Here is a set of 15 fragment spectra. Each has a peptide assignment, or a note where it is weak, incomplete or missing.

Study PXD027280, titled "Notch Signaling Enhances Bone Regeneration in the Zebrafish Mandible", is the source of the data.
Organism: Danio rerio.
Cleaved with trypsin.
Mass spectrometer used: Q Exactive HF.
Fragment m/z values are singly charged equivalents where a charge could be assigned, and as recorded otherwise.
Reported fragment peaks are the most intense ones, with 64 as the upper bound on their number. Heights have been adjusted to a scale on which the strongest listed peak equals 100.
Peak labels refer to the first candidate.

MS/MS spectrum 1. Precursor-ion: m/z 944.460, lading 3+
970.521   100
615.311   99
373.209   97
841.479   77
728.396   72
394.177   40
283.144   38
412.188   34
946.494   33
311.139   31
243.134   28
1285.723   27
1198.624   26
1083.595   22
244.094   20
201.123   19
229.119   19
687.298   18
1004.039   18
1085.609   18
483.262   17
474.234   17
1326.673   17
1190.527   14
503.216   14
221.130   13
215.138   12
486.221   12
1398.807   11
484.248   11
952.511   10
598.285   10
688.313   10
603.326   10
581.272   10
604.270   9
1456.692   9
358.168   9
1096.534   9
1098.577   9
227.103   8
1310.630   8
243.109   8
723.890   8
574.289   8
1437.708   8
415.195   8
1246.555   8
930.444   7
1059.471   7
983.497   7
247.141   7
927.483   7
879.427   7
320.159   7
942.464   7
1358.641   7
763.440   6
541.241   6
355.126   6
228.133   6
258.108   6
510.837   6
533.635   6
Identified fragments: 373.209 is y3 | 615.311 is y5 | 728.396 is y6 | 841.479 is y7 | 970.521 is y8 | 1083.595 is y9 | 1198.624 is y10 | 1326.673 is y11 | 311.139 is b2 | 412.188 is b3 | 483.262 is y4-H2O | 484.248 is y4-NH3 | 598.285 is y5-NH3 | 952.511 is y8-H2O | 1437.708 is y12-H2O | 394.177 is b3-H2O | 541.241 is b4-H2O | 1358.641 is b11-H2O | 283.144 is a2 | 201.123 is internal DL-CO | 215.138 is internal TL | 227.103 is internal PE | 228.133 is internal IN | 229.119 is internal DL | 243.109 is internal NQ | 243.134 is internal LE | 244.094 is internal QD | 258.108 is internal EQ | 486.221 is internal LEQD | 503.216 is internal PFEE
Proposed peptide: YFTFPFEETTLEQDLELINQPEK - 90%
Chemical formula: C131H191N27O43
Intensity explained: 71%
Backbone bonds with an ion: 10 of 22
Protein: Glycogen debranching enzyme isoform X2 (agla, A0AC58H2E3)
Species: Danio rerio
Order not fixed by the main ion series: Y1-F2, F4-E12, N19-Q20, P21-K23

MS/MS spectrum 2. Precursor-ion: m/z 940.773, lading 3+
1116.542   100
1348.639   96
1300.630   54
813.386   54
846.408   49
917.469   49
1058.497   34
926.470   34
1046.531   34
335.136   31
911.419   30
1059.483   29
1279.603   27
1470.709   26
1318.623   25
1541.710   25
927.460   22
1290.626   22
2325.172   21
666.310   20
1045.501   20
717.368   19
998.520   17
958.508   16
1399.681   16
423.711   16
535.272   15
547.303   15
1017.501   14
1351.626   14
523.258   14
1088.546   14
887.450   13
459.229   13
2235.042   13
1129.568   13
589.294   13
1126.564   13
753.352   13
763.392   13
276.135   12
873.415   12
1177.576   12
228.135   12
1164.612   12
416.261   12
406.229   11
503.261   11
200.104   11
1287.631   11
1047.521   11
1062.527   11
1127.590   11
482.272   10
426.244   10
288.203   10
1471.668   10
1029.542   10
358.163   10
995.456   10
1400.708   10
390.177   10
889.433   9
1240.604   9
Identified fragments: 406.229 is y4 | 535.272 is y5 | 666.310 is y6 | 813.386 is y7 | 926.470 is y8 | 1126.564 is y10 | 1240.604 is y11 | 1541.710 is y14 | 717.368 is b6 | 846.408 is b7 | 423.711 is b7 2+ | 459.229 is b8 2+ | 1045.501 is b9 | 523.258 is b9 2+ | 1116.542 is b10 | 1279.603 is b11 | 995.456 is b18-H2O 2+ | 1088.546 is a10
Proposed peptide: RAVDFQEAQAYADDNSLLFMETSAK - 99%
Chemical formula: C122H186N32O43S
Intensity explained: 35%
Backbone bonds with an ion: 13 of 24
Protein: small monomeric GTPase (rab5c, Q7ZVP2)
Species: Danio rerio
Order not fixed by the main ion series: R1-Q6, A12-D14, S16-L17, T22-K25

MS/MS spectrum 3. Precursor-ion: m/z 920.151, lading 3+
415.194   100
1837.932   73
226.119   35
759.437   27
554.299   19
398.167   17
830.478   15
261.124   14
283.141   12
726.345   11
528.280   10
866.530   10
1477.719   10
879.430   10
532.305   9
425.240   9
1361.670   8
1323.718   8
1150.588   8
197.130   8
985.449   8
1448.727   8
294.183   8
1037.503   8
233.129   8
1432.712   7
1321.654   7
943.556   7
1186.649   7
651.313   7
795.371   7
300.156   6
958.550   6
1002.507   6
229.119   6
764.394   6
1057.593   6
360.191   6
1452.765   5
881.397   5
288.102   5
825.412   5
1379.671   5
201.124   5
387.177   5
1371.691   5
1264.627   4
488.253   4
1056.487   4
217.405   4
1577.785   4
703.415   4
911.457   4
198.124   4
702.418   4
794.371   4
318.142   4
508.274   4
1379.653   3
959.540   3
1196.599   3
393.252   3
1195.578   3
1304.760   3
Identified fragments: 318.142 is y3 | 415.194 is y4 | 528.280 is y5 | 261.124 is b2 | 360.191 is b3 | 488.253 is b5 | 651.313 is b6 | 764.394 is b7 | 879.430 is b8 | 1037.503 is b10 | 1150.588 is b11 | 1264.627 is b12 | 1477.719 is b14 | 398.167 is y4-NH3 | 825.412 is y8-H2O | 233.129 is a2 | 283.141 is internal PQG | 425.240 is internal PVLD
Proposed peptide: PYVGAYLDSAINNVKPVLDTVLPQGN isolated at M+1 - 90%
Chemical formula: C125H197N31O39
Intensity explained: 37%
Backbone bonds with an ion: 13 of 25
Order not fixed by the main ion series: P1-Y2, G4-A5, S9-A10, N13-V14, K15-V21, Q24-N26

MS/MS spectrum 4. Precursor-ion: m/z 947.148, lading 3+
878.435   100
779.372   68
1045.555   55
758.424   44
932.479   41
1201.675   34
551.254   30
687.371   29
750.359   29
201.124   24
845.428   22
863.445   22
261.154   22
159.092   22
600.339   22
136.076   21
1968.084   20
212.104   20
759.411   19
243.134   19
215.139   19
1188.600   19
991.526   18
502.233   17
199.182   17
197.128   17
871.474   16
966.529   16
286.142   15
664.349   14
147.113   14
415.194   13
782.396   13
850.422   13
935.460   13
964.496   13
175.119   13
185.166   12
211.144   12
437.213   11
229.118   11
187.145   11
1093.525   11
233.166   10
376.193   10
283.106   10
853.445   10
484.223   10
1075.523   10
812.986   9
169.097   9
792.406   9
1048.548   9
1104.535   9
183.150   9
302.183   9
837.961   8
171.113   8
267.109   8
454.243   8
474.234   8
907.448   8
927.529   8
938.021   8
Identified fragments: 147.113 is y1 | 261.154 is y2 | 600.339 is y5 | 687.371 is y6 | 758.424 is y7 | 871.474 is y8 | 1045.555 is y19 2+ | 267.109 is b2 | 750.359 is b7 | 863.445 is b8 | 964.496 is b9 | 1093.525 is b10 | 845.428 is b8-H2O | 474.234 is b9-NH3 2+ | 1075.523 is b10-H2O | 1188.600 is b11-H2O
Proposed peptide: EHQNAAVLTELLSETC[Carbamidomethyl]TALASPLENK - 90%
Chemical formula: C120H199N33O44S
Intensity explained: 29%
Backbone bonds with an ion: 11 of 25
Protein: Ecm29 proteasome adaptor and scaffold (ecpas, B8A5L1)
Species: Danio rerio
Order not fixed by the main ion series: E1-H2, Q3-V7, L11-A18, P22-E24

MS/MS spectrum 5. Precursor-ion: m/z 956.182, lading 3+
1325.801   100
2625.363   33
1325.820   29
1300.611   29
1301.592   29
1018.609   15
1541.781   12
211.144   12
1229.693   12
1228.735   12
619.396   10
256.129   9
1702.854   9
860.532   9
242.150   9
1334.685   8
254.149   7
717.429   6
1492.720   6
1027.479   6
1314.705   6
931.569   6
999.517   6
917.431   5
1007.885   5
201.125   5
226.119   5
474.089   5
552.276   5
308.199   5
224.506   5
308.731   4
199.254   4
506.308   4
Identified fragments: 506.308 is y4 | 619.396 is y5 | 860.532 is y7 | 931.569 is y8 | 1018.609 is y9 | 1228.735 is y11 | 1325.801 is y12 | 2625.363 is y24 | 242.150 is b3 | 201.125 is internal SI | 211.144 is internal IP | 256.129 is internal PAS
Proposed peptide: AGIPASSIFALHC[Carbamidomethyl]SEPPISAQLLAFLR - 90%
Chemical formula: C131H208N34O36S
Intensity explained: 52%
Backbone bonds with an ion: 8 of 26
Protein: Actin-histidine N-methyltransferase (setd3, Q7SXS7)
Species: Danio rerio
Order not fixed by the main ion series: A1-I3, P4-E15, P17-I18, Q21-L22, A24-R27

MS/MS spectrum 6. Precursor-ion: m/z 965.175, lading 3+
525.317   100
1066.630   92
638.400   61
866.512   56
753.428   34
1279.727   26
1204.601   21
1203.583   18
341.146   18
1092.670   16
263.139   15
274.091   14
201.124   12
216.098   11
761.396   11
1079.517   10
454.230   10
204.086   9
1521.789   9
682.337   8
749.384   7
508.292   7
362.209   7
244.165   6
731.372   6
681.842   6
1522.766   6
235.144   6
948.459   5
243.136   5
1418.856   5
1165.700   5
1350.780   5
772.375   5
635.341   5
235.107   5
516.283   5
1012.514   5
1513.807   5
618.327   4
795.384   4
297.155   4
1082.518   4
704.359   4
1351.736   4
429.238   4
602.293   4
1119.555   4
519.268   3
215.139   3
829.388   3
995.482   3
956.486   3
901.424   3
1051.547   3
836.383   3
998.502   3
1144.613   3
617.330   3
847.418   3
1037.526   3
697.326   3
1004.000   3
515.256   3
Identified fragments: 525.317 is y5 | 638.400 is y6 | 753.428 is y7 | 866.512 is y8 | 1066.630 is y10 | 1165.700 is y11 | 1350.780 is y13 | 263.139 is b2 | 362.209 is b3 | 635.341 is b6 | 749.384 is b7 | 508.292 is y5-NH3 | 516.283 is b5-H2O | 617.330 is b6-H2O | 731.372 is b7-H2O | 956.486 is b10-H2O | 235.144 is a2 | 201.124 is internal VT | 216.098 is internal TN | 235.107 is internal SF | 429.238 is internal TVLD
Proposed peptide: YVVTATNPAGSFTAYANVTVLDIPGPVR - 90%
Chemical formula: C132H205N33O40
Intensity explained: 60%
Backbone bonds with an ion: 11 of 27
Protein: Titin isoform X1 (ttn.2, A0AC58GHF7)
Species: Danio rerio
Order not fixed by the main ion series: Y1-V2, T4-T6, P8-Y15, A16-N17, T19-V20, P24-R28

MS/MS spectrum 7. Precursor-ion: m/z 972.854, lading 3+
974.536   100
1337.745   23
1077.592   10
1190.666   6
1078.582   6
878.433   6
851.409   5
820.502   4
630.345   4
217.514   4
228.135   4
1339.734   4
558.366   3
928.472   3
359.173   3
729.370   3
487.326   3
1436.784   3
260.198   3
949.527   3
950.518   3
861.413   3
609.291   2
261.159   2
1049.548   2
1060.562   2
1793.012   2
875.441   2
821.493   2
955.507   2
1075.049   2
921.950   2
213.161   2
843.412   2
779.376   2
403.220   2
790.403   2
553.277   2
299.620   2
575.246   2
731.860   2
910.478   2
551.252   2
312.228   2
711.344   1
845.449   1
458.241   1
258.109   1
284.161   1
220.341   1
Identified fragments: 260.198 is y2 | 487.326 is y4 | 558.366 is y5 | 820.502 is y7 | 949.527 is y8 | 1077.592 is y9 | 1190.666 is y10 | 1337.745 is y11 | 403.220 is b4 | 630.345 is b6 | 928.472 is b9 | 1060.562 is y9-NH3 | 284.161 is b3-H2O | 910.478 is b9-H2O | 553.277 is internal PVNNQ
Proposed peptide: ISTTLNPSNPVNNQVFIQEYVANLLK - 90%
Chemical formula: C131H210N34O41
Intensity explained: 29%
Backbone bonds with an ion: 11 of 25
Protein: Exportin-1 isoform X1 (xpo1b, A0AC58HRQ1)
Species: Danio rerio
Order not fixed by the main ion series: I1-T4, L5-N6, P7-N9, P10-V15, Y20-V21, N23-L24, L25-K26

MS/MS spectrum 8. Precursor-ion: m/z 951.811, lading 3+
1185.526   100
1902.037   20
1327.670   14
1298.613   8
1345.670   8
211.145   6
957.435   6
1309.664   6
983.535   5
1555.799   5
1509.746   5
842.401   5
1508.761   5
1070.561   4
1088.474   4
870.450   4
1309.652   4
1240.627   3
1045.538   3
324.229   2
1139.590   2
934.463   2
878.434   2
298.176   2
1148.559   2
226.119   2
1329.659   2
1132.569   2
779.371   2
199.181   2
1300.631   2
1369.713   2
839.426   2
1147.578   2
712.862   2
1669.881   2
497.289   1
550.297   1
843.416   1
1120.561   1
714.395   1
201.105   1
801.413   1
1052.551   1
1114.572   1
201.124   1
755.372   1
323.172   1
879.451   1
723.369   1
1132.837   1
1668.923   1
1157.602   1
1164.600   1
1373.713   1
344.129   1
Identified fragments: 550.297 is y4 | 842.401 is y6 | 957.435 is y7 | 1088.474 is y8 | 1185.526 is y9 | 1298.613 is y10 | 1508.761 is y12 | 497.289 is b4 | 723.369 is b6 | 870.450 is b7 | 983.535 is b8 | 1070.561 is b9 | 1157.602 is b10 | 1345.670 is b12 | 1555.799 is b14 | 1668.923 is b15 | 1052.551 is b9-H2O | 1139.590 is b10-H2O | 1240.627 is b11-H2O | 1327.670 is b12-H2O | 712.862 is b13-H2O 2+ | 201.124 is internal LS | 211.145 is internal PL | 298.176 is internal SPL | 324.229 is internal PLL | 344.129 is internal PMD
Proposed peptide: IVFHPEFLSSTSPLLPMDYEEFVR - 55%; alternatively VIFHPEFLSSTSPLLPMDYEEFVR - 45%

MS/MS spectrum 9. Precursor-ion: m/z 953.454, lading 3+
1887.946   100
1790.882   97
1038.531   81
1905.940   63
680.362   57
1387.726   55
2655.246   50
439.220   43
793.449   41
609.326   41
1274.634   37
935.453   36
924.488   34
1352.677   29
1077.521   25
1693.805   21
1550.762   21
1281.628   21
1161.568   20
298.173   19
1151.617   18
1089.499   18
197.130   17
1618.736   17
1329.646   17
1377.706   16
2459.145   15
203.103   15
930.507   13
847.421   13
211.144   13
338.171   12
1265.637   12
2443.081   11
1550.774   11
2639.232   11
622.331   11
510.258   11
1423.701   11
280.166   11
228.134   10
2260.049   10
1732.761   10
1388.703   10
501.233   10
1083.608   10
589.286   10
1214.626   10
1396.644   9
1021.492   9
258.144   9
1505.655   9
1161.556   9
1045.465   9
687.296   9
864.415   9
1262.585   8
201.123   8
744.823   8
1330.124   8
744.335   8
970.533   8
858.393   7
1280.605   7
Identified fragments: 439.220 is y3 | 609.326 is y5 | 680.362 is y6 | 793.449 is y7 | 924.488 is y8 | 1038.531 is y9 | 1151.617 is y10 | 1352.677 is y12 | 203.103 is b2 | 258.144 is y2-H2O | 2639.232 is y24-NH3
Proposed peptide: TTPVTVGYHC[Carbamidomethyl]MSTASNLNMLAGIYEK - 90%
Chemical formula: C123H196N32O40S3
Intensity explained: 28%
Backbone bonds with an ion: 9 of 25
Protein: Vitellogenin 2 (vtg2, Q1MTC4)
Species: Danio rerio
Order not fixed by the main ion series: P3-A14, S15-N16, G22-I23, Y24-K26

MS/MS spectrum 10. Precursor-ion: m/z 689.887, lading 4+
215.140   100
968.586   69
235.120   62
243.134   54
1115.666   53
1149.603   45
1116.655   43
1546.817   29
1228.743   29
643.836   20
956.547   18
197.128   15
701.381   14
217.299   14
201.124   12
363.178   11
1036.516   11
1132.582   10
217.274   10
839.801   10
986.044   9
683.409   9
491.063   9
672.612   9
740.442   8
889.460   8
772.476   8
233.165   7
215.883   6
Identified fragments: 772.476 is y6 | 968.586 is y8 | 1115.666 is y9 | 1228.743 is y10 | 683.409 is y11 2+ | 243.134 is b2 | 215.140 is a2 | 197.128 is internal PV | 235.120 is internal PH | 363.178 is internal PHQ
Proposed peptide: LEPHQIQGLDFIHIFPVVQWLVK - 90%
Chemical formula: C134H202N32O31
Intensity explained: 58%
Backbone bonds with an ion: 6 of 22
Protein: Coiled-coil domain-containing protein 93 (ccdc93, A0A8M3B5S9)
Species: Danio rerio
Order not fixed by the main ion series: L1-E2, P3-I12, P16-V17, V18-K23

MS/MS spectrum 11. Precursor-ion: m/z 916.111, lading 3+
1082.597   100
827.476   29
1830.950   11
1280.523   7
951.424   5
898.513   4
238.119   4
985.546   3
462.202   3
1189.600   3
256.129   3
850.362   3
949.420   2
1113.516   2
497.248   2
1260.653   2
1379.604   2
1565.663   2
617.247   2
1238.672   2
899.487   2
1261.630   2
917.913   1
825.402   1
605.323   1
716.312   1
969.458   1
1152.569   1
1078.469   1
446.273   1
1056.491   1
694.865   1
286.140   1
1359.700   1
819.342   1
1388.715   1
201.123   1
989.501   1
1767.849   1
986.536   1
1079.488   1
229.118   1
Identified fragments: 446.273 is y4 | 827.476 is y8 | 898.513 is y9 | 985.546 is y10 | 1082.597 is y11 | 1238.672 is y13 | 462.202 is b5 | 850.362 is b9 | 949.420 is b10 | 1078.469 is b11 | 1280.523 is b13 | 1379.604 is b14 | 1565.663 is b16 | 201.123 is internal VT | 229.118 is internal EV | 238.119 is internal PSA-H2O | 256.129 is internal PSA | 286.140 is internal GEV
Proposed peptide: MSSGVTTGEVESDVEGVPSAPGQVIASR - 90%
Chemical formula: C113H188N32O45S
Intensity explained: 78%
Backbone bonds with an ion: 13 of 27
Protein: Uncharacterized protein isoform X3 (myom2a, A0AC58GPH4)
Species: Danio rerio
Order not fixed by the main ion series: M1-V5, T6-E9, S12-D13, P21-V24, I25-R28

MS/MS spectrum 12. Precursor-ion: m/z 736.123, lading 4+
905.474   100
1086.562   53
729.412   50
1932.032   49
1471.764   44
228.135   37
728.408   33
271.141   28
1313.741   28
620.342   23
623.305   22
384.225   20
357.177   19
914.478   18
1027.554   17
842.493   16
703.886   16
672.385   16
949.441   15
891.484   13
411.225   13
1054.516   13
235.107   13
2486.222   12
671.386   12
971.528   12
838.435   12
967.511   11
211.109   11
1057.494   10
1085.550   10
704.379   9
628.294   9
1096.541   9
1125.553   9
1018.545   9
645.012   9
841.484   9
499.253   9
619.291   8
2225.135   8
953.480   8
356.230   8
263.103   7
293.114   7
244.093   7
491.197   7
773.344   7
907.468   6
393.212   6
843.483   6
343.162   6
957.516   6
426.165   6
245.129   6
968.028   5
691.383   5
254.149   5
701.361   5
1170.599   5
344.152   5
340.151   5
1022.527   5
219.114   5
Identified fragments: 623.305 is y5 | 905.474 is y8 | 1018.545 is y9 | 1313.741 is y12 | 1932.032 is y17 | 2486.222 is y21 | 228.135 is b2 | 357.177 is b3 | 957.516 is y17-H2O 2+ | 1022.527 is y18-NH3 2+ | 211.109 is b2-NH3 | 340.151 is b3-NH3 | 343.162 is internal NEV | 426.165 is internal DFY | 491.197 is internal PFMD | 619.291 is internal PFMDK
Proposed peptide: LNEVDFYEPFMDKPVVIPGKPYSEK - 90%
Chemical formula: C138H205N29O40S
Intensity explained: 34%
Backbone bonds with an ion: 8 of 24
Protein: Calsequestrin (casq1a, A0A0R4IKE0)
Species: Danio rerio
Order not fixed by the main ion series: L1-N2, D5-E8, P9-K13, P14-V16, P18-K20, P21-K25

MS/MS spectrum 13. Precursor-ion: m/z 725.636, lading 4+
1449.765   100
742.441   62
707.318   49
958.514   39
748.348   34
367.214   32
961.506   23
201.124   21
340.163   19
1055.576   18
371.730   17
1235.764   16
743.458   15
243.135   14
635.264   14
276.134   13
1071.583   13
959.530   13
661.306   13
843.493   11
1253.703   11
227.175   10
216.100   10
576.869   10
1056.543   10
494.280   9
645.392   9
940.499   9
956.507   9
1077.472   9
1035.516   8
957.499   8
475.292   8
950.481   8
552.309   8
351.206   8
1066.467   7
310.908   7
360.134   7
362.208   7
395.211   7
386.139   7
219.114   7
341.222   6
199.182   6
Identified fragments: 362.208 is y4 | 475.292 is y5 | 645.392 is y7 | 742.441 is y8 | 371.730 is y8 2+ | 843.493 is y9 | 958.514 is y10 | 1071.583 is y11 | 276.134 is b2 | 635.264 is b5 | 748.348 is b6 | 201.124 is y2-NH3 | 940.499 is y10-H2O | 1253.703 is y13-H2O | 216.100 is internal SGA | 340.163 is internal PNQ | 360.134 is internal QC[Carbamidomethyl]A
Proposed peptide: FQC[Carbamidomethyl]AQLPNQVLESISIIDTPGILSGAK - 90%
Chemical formula: C128H211N33O41S
Intensity explained: 41%
Backbone bonds with an ion: 10 of 26
Protein: EH domain-containing protein 2b (ehd2b, Q6P3J7)
Species: Danio rerio
Order not fixed by the main ion series: F1-Q2, C3-Q5, P7-I16, G21-I22, S24-K27

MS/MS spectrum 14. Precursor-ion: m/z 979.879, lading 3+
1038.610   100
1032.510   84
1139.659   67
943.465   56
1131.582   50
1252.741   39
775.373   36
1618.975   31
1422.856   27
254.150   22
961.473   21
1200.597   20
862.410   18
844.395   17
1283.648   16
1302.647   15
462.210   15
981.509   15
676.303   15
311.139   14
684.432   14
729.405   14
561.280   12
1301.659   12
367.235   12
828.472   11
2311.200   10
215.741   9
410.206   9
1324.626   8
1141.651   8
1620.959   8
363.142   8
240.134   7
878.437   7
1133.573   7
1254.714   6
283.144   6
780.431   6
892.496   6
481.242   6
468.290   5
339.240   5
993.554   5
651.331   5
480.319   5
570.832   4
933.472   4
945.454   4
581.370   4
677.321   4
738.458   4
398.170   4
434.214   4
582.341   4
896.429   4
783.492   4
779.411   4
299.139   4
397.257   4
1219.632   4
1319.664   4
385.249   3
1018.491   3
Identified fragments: 397.257 is y3 | 468.290 is y4 | 582.341 is y5 | 729.405 is y6 | 828.472 is y7 | 1038.610 is y9 | 1139.659 is y10 | 1252.741 is y11 | 1422.856 is y13 | 1618.975 is y15 | 363.142 is b3 | 462.210 is b4 | 561.280 is b5 | 676.303 is b6 | 775.373 is b7 | 862.410 is b8 | 961.473 is b9 | 481.242 is b9 2+ | 1032.510 is b10 | 1131.582 is b11 | 1319.664 is b13 | 844.395 is b8-H2O | 943.465 is b9-H2O | 1200.597 is b12-H2O | 1301.659 is b13-H2O | 1302.647 is b13-NH3 | 651.331 is b13-H2O 2+ | 434.214 is a4 | 254.150 is internal PVG | 367.235 is internal PVGL | 480.319 is internal PVGLI | 581.370 is internal PVGLIT
Proposed peptide: [Gln->pyro-Glu]-QNHVVDVSVAVSTPVGLITPIVFNAHIK - 99%
Chemical formula: C135H217N35O38
Intensity explained: 77%
Backbone bonds with an ion: 19 of 27
Protein: Acetyltransferase component of pyruvate dehydrogenase complex (dlat, Q804C3)
Species: Danio rerio
Order not fixed by the main ion series: Q1-H3, S12-T13, P14-V15, G16-L17, P20-I21, H26-K28

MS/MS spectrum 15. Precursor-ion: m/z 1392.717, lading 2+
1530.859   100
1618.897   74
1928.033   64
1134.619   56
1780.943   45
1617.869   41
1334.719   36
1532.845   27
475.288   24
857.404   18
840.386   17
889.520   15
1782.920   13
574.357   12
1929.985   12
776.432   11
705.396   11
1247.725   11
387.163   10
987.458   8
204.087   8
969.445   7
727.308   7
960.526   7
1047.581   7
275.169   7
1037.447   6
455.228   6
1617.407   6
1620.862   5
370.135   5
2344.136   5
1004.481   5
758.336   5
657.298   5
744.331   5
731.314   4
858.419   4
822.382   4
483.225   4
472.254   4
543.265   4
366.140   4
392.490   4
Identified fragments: 275.169 is y3 | 475.288 is y5 | 574.357 is y6 | 705.396 is y7 | 776.432 is y8 | 889.520 is y9 | 1047.581 is y11 | 1134.619 is y12 | 1247.725 is y13 | 1334.719 is y14 | 1530.859 is y16 | 1617.869 is y17 | 1780.943 is y18 | 1928.033 is y19 | 758.336 is b9 | 857.404 is b10 | 1004.481 is b11 | 483.225 is b6-NH3 | 840.386 is b10-NH3 | 987.458 is b11-NH3
Proposed peptide: ISGGNASGNVFYSPVSISSALAMVSLGAK - 99%
Chemical formula: C122H198N32O40S
Intensity explained: 68%
Backbone bonds with an ion: 15 of 28
Order not fixed by the main ion series: I1-N9, P14-V15, S19-A20, S25-L26, G27-K29